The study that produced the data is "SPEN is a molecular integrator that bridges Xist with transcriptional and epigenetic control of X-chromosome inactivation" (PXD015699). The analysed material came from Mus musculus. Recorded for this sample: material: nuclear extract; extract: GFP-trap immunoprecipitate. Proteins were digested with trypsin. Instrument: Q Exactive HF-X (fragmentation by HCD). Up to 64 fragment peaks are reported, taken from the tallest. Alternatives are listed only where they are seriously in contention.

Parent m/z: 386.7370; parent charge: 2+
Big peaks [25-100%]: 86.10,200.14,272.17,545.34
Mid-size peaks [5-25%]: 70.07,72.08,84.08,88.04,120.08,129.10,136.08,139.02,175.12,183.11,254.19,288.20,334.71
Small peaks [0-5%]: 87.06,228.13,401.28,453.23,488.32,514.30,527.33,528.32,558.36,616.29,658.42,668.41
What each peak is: 175.12 is y1 | 288.20 is y2 | 401.28 is y3 | 488.32 is y4 | 545.34 is y5 | 658.42 is y6 | 228.13 is b2 | 527.33 is y5-H2O | 87.06 is a1 | 200.14 is a2 | 86.10 is Imm-L/I
Candidates:
1) NIGSLLR [98%]
Mods: none
Calculated monoisotopic mass: 771.4603 Da
Error: -1.1 ppm
Intensity explained: 44%
Backbone bonds with an ion: 6 of 6
Measured neutral mass: 771.459 Da